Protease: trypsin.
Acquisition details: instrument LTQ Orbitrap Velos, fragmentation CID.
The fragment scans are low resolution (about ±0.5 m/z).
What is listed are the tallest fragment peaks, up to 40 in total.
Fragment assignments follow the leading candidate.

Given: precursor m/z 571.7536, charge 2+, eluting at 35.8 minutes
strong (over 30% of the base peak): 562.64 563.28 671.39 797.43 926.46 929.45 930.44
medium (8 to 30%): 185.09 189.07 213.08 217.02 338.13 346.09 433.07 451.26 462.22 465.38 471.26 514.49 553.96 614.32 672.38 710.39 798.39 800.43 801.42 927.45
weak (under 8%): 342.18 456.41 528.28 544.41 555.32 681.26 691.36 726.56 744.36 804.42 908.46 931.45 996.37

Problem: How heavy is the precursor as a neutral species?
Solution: From (m/z − 1.00728) × 2 we get 1141.493 Da.

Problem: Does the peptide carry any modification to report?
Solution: No, none.

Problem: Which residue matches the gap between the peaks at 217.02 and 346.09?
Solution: Observed difference: 129.07. Matching residue: glutamate (E). Residue mass: 129.04.

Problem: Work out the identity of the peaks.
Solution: 462.22 = y3+; 563.28 = y4+; 710.39 = y5+; 797.43 = y6+; 926.46 = y7+; 528.28 = y8++; 217.02 = b2+; 346.09 = b3+; 433.07 = b4+; 681.26 = b6+; 996.37 = b8+; 908.46 = y7-H2O+; 189.07 = a2+; 562.64 = precursor-H2O++; 798.39 = y6+ iso1; 927.45 = y7+ iso1

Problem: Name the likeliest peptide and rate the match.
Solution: SEESFTWEK (prob. 0.99)

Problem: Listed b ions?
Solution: b2, b3, b4, b6 and b8.